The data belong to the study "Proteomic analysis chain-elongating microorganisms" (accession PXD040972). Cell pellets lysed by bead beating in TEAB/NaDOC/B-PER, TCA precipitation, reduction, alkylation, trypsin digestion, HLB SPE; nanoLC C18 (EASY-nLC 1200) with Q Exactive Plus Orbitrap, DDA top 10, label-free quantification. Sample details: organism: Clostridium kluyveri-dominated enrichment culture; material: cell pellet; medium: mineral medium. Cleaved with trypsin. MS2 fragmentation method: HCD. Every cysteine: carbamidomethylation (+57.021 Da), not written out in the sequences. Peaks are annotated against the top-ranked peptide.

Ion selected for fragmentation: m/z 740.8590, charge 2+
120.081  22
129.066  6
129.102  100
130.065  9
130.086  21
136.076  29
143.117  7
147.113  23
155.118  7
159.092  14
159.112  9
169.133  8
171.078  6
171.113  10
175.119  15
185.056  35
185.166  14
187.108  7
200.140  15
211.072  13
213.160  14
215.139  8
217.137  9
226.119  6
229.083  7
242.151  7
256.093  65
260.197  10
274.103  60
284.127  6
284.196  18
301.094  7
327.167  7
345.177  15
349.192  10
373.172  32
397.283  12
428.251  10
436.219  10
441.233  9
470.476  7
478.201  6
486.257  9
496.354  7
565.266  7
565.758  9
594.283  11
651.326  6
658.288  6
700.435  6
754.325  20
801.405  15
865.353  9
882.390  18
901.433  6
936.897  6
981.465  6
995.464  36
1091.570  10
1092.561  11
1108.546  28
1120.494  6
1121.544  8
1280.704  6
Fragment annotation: 147.11 -> y1 +K; 349.19 -> y3 +AM; 436.22 -> y4 +S; 594.28 -> y6 +SA; 754.33 -> y7 +C; 882.39 -> y8 +Q; 995.46 -> y9 +L; 1108.55 -> y10 +I; 274.10 -> b3 +N[+0.9840]SA; 373.17 -> b4 +V; 486.26 -> b5 +I; 129.10 -> y1-H2O; 130.09 -> y1-NH3; 865.35 -> y8-NH3; 185.06 -> b2-H2O; 256.09 -> b3-H2O; 345.18 -> a4; 143.12 -> AV-CO internal; 171.11 -> AV internal; 185.17 -> VI-CO internal; 213.16 -> VI internal; 242.15 -> LQ internal; 284.20 -> AVI internal; 397.28 -> AVIL internal
Peptide matches:
  N[+0.9840]SAVILQCSASAMK (confident, 98%)
Modified residues: deamidation on N1
Theoretical neutral mass: 1479.7062 Da
Precursor mass error: -1.8 ppm
Explained intensity: 61%
Bond coverage: 9 of 13
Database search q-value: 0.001
Neutral mass: 1479.703 Da
Order not shown by the fragments: N1-A3, S9-A10, A12-M13